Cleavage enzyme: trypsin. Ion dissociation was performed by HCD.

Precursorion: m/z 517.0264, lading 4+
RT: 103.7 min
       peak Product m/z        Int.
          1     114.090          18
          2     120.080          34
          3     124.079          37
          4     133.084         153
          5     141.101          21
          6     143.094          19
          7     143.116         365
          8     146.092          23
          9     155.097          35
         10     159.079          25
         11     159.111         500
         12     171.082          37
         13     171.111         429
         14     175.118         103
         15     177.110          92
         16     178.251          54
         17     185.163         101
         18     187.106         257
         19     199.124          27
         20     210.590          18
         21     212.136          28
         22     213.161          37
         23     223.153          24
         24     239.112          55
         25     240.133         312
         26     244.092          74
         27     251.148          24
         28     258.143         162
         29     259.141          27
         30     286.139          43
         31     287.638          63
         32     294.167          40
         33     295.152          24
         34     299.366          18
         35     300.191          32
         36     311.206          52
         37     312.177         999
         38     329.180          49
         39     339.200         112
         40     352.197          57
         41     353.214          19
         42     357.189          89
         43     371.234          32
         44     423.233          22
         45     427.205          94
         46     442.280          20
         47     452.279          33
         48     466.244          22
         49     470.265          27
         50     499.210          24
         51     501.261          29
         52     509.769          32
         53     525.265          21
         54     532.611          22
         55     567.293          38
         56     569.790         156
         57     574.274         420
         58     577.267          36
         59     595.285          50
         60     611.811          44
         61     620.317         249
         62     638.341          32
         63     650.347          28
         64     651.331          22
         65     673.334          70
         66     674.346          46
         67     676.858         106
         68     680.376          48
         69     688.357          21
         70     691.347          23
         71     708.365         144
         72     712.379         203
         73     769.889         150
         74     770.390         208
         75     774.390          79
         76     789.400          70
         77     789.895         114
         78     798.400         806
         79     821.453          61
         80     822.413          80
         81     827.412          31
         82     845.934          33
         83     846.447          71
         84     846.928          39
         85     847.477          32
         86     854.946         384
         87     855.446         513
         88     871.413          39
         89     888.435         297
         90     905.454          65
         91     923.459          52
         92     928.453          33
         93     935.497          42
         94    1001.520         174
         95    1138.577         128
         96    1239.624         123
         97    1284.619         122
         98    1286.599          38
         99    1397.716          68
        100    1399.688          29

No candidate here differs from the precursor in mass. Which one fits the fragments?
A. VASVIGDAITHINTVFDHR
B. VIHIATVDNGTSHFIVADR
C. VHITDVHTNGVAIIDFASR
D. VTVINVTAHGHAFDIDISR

The answer is VASVIGDAITHINTVFDHR, option A.

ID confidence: near certain
Ion assignments: immonium F (120.080); a(2) (143.116); internal SV-CO (159.111); b(2) (171.111); y(1) (175.118); internal VI-CO (185.163); internal SV (187.106); internal VI (213.161); internal TH (239.112); b(3)-H2O (240.133); internal GDA (244.092); b(3) (258.143); internal IGD (286.139); y(4) 2+ (287.638); y(2)-H2O (294.167); y(2)-NH3 (295.152); internal SVI (300.191); y(2) (312.177); internal INT (329.180); b(4)-H2O (339.200); internal ITH (352.197); internal AITH (423.233); y(3) (427.205); b(5)-H2O (452.279); internal THIN (466.244); y(8) 2+ (501.261); y(14) 3+ (532.611); y(9) 2+ (569.790); y(4) (574.274); y(10)-NH3 2+ (611.811); y(10) 2+ (620.317); y(5) (673.334); y(11) 2+ (676.858); b(14)-NH3 2+ (688.357); y(12) 2+ (712.379); y(13) 2+ (769.889); y(13) 2+ isotope (770.390); y(6) (774.390); y(14)-H2O 2+ (789.400); y(14)-NH3 2+ (789.895); y(14) 2+ (798.400); y(15)-H2O 2+ (845.934); y(15) 2+ (854.946); y(15) 2+ isotope (855.446); y(7)-NH3 (871.413); y(7) (888.435); y(8) (1001.520); y(9) (1138.577); y(10) (1239.624)